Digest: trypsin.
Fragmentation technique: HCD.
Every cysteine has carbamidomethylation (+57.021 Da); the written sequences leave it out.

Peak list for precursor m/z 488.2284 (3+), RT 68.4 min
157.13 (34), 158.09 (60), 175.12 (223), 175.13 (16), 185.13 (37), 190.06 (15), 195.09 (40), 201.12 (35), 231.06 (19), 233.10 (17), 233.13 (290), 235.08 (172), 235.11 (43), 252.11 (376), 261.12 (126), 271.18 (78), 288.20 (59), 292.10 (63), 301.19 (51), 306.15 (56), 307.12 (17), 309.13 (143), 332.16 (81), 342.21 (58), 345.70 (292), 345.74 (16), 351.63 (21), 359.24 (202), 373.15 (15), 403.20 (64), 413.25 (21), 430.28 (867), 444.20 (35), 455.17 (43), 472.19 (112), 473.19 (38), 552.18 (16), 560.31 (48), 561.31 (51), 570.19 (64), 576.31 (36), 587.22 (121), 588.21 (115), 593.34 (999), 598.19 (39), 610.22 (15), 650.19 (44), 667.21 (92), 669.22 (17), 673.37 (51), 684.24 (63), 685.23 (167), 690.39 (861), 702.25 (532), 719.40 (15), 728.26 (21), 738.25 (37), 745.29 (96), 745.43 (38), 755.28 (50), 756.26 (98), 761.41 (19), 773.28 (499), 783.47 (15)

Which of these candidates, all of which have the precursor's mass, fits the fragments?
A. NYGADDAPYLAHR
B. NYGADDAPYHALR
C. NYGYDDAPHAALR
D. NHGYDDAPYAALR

Answer: D

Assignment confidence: very high, 99%
Fragment annotation: y5+ at 593.34, y4+ at 430.28, y6+ at 690.39, b6+ at 702.25, b7+ at 773.28, b2+ at 252.11, y6++ at 345.70, PY-CO internal at 233.13, y1+ at 175.12, y3+ at 359.24, b2-NH3+ at 235.08, b6-NH3+ at 685.23, b3+ at 309.13, PY internal at 261.12, b5+ at 587.22, b4+ at 472.19, b7-NH3+ at 756.26, a7+ at 745.29, APY internal at 332.16, y2-NH3+ at 271.18, b5-NH3+ at 570.19, APYA internal at 403.20, b6-H2O+ at 684.24, b3-NH3+ at 292.10, y1-NH3+ at 158.09, y2+ at 288.20, y3-NH3+ at 342.21, YAA internal at 306.15, y6-NH3+ at 673.37, b7-H2O+ at 755.28, b4-NH3+ at 455.17, YA internal at 235.11, HG internal at 195.09, AL internal at 185.13, y5-NH3+ at 576.31, a4+ at 444.20, AL-CO internal at 157.13, b6++ at 351.63, y4-NH3+ at 413.25, DD internal at 231.06